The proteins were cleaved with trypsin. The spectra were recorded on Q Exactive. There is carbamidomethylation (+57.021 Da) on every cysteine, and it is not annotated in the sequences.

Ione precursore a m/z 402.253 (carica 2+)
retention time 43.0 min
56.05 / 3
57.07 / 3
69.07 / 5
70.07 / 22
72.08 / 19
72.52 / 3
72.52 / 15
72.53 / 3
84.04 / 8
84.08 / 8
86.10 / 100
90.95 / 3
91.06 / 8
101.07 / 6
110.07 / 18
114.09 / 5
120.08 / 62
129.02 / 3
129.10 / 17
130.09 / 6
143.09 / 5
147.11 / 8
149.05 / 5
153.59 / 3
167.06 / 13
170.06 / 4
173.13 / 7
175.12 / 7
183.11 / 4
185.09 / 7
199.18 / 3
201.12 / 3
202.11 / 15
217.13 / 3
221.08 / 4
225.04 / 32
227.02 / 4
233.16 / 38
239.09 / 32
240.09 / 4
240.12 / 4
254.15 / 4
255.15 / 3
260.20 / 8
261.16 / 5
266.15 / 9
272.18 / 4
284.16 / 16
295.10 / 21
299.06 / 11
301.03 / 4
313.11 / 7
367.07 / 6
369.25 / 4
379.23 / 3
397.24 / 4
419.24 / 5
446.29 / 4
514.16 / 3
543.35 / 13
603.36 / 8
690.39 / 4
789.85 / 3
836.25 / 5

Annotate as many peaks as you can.
70.07: imm P
72.08: imm V
84.08: imm K-NH3
86.10: imm L/I
120.08: imm F
129.10: y1-H2O
130.09: y1-NH3
147.11: y1
185.09: PS internal
233.16: a2
260.20: y2
261.16: b2
266.15: PSV-H2O internal
272.18: y5²⁺
284.16: PSV internal
397.24: IPSV internal
446.29: y4
543.35: y5

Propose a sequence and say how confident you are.
FIPSVLK, 85%; another sequence or form, 15%